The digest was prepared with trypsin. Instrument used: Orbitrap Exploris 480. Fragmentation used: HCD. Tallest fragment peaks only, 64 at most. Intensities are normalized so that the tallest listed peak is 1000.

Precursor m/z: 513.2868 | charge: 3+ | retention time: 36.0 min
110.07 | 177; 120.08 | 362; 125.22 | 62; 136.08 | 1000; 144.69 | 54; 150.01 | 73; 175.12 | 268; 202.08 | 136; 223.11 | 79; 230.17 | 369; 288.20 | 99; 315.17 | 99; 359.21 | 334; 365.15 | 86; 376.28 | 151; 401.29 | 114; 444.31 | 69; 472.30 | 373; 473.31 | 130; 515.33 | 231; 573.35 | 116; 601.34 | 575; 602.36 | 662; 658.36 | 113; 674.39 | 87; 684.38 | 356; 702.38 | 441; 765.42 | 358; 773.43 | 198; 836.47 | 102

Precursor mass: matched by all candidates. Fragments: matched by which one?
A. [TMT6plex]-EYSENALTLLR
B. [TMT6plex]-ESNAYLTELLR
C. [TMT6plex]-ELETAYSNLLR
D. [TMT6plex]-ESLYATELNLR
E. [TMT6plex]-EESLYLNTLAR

[TMT6plex]-ELETAYSNLLR, option C. b and y ions matched to peaks: 4 for A, 4 for B, 12 for C, 4 for D and 2 for E.

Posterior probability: 0.99
Assigned peaks: 136.08 is imm. Y; 602.36 is y5; 601.34 is b3; 702.38 is b4; 472.30 is b2; 230.17 is whole tag; 765.42 is y6; 684.38 is b4-H2O; 359.21 is b1; 175.12 is y1; 515.33 is y4; 773.43 is b5; 202.08 is int. SN; 573.35 is a3; 401.29 is y3; 836.47 is y7; 288.20 is y2; 315.17 is int. SNL; 674.39 is a4; 365.15 is int. YSN